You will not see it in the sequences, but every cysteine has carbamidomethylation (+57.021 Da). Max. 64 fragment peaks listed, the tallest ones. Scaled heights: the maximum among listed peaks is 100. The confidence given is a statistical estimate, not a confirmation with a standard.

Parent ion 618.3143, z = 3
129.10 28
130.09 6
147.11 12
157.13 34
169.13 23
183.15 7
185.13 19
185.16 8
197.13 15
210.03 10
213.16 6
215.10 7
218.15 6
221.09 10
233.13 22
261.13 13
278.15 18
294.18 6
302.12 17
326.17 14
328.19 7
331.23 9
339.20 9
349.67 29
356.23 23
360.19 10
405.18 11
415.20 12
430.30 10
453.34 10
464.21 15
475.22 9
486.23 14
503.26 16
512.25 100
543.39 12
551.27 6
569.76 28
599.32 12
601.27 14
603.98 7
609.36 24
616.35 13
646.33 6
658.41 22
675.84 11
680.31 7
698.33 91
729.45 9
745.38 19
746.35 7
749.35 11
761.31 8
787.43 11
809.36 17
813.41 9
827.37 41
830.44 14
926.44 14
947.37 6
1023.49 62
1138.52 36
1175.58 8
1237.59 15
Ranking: {"ALK(+43.01)M(+15.99)IVDPVEPHGEMK": "uncertain", "(+43.01)-ALKM(+15.99)IVDPVEPHGEMK": "outside chance"}
The fragments leave the site open.
Protein: Transcription intermediary factor 1-beta (TRIM28, Q13263)
Organism: Homo sapiens
Assignments for the first candidate:
147.11 y(1)
278.15 y(2)
464.21 y(4)
601.27 y(5)
698.33 y(6)
349.67 y(6)^2
827.37 y(7)
926.44 y(8)
1023.49 y(9)
512.25 y(9)^2
1138.52 y(10)
569.76 y(10)^2
1237.59 y(11)
675.84 y(12)^2
749.35 y(13)^2
185.13 b(2)
356.23 b(3)
503.26 b(4)
616.35 b(5)
830.44 b(7)
129.10 y(1)-18
130.09 y(1)-17
261.13 y(2)-17
680.31 y(6)-18
809.36 y(7)-18
405.18 y(7)-18^2
339.20 b(3)-17
486.23 b(4)-17
599.32 b(5)-17
813.41 b(7)-17
157.13 a(2)
169.13 int(PV-28)
185.16 int(IV-28)
197.13 int(PV)
213.16 int(IV)
215.10 int(VD)
326.17 int(PVE)
328.19 int(IVD)
360.19 int(M(+15.99)IV)
475.22 int(M(+15.99)IVD)

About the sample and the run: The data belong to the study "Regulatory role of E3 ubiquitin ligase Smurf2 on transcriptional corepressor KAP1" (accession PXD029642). Sample origin: Homo sapiens. Sample conditions: strain: HEK293T; material: cells; genotype: FLAG-KAP1 overexpression. The proteins had been digested by trypsin. The instrument was Q Exactive, and the fragmentation method was HCD.